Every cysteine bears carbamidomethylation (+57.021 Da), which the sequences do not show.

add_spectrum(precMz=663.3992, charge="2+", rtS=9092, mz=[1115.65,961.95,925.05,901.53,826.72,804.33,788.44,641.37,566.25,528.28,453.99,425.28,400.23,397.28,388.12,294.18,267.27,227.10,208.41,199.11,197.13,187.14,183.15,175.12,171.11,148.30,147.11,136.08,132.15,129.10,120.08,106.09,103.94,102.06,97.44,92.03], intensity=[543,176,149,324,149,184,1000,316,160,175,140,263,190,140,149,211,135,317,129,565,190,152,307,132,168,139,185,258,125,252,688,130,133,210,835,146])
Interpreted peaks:
ion	m/z
y(1)	175.12
y(3)	400.23
y(4)	528.28
y(5)	641.37
y(6)	788.44
y(7)	901.53
y(9)	1115.65
b(4)	425.28
b(3)-H2O	294.18
a(2)	183.15
a(4)	397.28
int. PT-CO	171.11
int. PT	199.11
Imm-F	120.08
Sequence: LPTLLFLQQPR (0.99)
Formula: C63H104N16O15; Mass error: -2.2 ppm; Intensity explained: 53%; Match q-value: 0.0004; Precursor neutral mass: 1324.784 Da

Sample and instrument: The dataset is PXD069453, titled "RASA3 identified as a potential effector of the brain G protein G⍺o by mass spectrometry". The sample comes from Mus musculus. The protease here was trypsin. Run on Q Exactive Plus, fragmented with HCD.